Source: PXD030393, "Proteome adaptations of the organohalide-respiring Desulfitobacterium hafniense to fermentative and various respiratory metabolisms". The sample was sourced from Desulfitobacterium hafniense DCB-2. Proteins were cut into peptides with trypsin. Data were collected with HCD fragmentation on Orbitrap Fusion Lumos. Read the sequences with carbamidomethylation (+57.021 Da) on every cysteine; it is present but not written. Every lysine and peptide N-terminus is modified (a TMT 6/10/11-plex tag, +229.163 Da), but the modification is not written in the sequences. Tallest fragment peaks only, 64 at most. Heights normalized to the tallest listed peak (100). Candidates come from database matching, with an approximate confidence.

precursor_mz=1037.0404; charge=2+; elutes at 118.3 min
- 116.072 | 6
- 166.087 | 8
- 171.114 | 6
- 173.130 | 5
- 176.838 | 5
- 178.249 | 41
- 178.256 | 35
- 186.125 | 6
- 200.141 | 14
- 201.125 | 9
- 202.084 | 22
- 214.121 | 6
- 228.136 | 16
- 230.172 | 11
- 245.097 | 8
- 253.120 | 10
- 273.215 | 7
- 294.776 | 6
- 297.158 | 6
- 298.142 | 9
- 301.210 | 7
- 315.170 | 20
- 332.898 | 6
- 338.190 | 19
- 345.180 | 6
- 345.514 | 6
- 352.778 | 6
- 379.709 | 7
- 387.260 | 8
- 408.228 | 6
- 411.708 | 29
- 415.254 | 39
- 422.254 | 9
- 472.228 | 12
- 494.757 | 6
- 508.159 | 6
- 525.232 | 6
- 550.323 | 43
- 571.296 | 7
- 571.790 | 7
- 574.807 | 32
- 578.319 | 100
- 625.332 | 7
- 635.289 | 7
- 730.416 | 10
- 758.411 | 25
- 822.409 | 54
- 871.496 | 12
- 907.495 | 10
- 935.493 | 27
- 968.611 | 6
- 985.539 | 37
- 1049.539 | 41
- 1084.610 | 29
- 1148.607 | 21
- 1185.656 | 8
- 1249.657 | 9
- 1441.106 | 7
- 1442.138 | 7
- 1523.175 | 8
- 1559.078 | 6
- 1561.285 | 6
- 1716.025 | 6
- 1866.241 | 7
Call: ANYPM[+15.9949]INVTSGLSNISF
Probability: 0.95
Lower-ranked matches: none
Precursor mass error: +10.2 ppm
Intensity explained: 57%
Cleavages seen: 10 of 16
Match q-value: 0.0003
Organism: Desulfitobacterium hafniense
Peaks accounted for:
166.09  y1+
230.17  cleaved tag
253.12  y2+
273.22  a1+
297.16  internal-NVT-H2O
301.21  b1+
315.17  internal-NVT
345.18  internal-VTSG
387.26  a2+
415.25  b2+
472.23  internal-PM[+15.9949]IN
550.32  a3+
571.30  internal-PM[+15.9949]INV
578.32  b3+
758.41  b5-CH4SO+
822.41  b5+
871.50  b6-CH4SO+
907.50  a6+
935.49  b6+
985.54  b7-CH4SO+
1049.54  b7+
1084.61  b8-CH4SO+
1148.61  b8+
1185.66  b9-CH4SO+
1249.66  b9+